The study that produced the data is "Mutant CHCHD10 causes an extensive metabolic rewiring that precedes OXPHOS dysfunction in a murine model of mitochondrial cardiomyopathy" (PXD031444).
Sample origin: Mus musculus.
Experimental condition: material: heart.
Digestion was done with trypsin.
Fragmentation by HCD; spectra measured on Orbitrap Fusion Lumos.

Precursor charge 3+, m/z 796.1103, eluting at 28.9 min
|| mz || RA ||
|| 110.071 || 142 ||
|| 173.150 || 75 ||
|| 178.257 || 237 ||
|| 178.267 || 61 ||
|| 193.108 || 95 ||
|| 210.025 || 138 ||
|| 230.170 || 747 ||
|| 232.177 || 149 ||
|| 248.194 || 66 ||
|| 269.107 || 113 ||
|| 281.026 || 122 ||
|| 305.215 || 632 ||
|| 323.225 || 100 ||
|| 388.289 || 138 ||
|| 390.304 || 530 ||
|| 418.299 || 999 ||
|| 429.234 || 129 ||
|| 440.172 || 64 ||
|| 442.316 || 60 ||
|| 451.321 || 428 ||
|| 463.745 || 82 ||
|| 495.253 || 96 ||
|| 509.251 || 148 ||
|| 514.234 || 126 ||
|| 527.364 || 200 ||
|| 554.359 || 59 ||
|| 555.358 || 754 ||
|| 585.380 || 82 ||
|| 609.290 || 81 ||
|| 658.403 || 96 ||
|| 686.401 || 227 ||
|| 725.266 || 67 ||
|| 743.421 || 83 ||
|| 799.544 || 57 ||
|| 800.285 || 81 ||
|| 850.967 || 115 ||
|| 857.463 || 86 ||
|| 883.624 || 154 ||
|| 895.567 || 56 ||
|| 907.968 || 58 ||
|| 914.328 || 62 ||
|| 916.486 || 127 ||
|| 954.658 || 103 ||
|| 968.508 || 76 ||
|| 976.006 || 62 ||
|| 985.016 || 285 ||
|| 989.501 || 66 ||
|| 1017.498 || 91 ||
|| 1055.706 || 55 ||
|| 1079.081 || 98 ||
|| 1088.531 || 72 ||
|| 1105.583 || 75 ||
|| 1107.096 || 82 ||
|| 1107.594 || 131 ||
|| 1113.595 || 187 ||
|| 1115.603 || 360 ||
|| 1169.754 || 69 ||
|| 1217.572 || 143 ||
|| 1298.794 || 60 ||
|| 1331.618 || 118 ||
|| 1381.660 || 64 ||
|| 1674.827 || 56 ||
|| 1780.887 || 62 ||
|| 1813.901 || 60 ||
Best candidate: [+304.2071]-IHMGNC[+57.0215]AENTAK[+304.2071]K[+304.2071]
Match probability: 99%
Runners-up: n/a
Calculated mass: 2385.3079 Da
Error: +0.5 ppm
Matched intensity: 63%
Bonds covered: 12 of 12
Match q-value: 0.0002
Source protein: Acetyl-CoA acetyltransferase, mitochondrial (Acat1, Q8QZT1)
Location: 188-200
Organism: Mus musculus
Observed mass: 2385.309 Da
Residues the ladder does not order: none
Assigned peaks: 110.071 -> immonium H, 269.107 -> internal-HM, 305.215 -> whole tag, 390.304 -> a1, 418.299 -> b1, 429.234 -> b5²⁺, 440.172 -> internal-HMGN, 442.316 -> y2²⁺, 451.321 -> y1, 509.251 -> b6²⁺, 527.364 -> a2, 555.358 -> b2, 585.380 -> y5²⁺, 609.290 -> b8²⁺, 658.403 -> a3, 686.401 -> b3, 743.421 -> b4, 850.967 -> y10²⁺, 857.463 -> b5, 883.624 -> y2, 907.968 -> y11-NH3²⁺, 916.486 -> y11²⁺, 954.658 -> y3, 968.508 -> b12²⁺, 976.006 -> y12-H2O²⁺, 985.016 -> y12²⁺, 989.501 -> a6, 1017.498 -> b6, 1055.706 -> y4, 1088.531 -> b7, 1169.754 -> y5, 1217.572 -> b8, 1298.794 -> y6, 1331.618 -> b9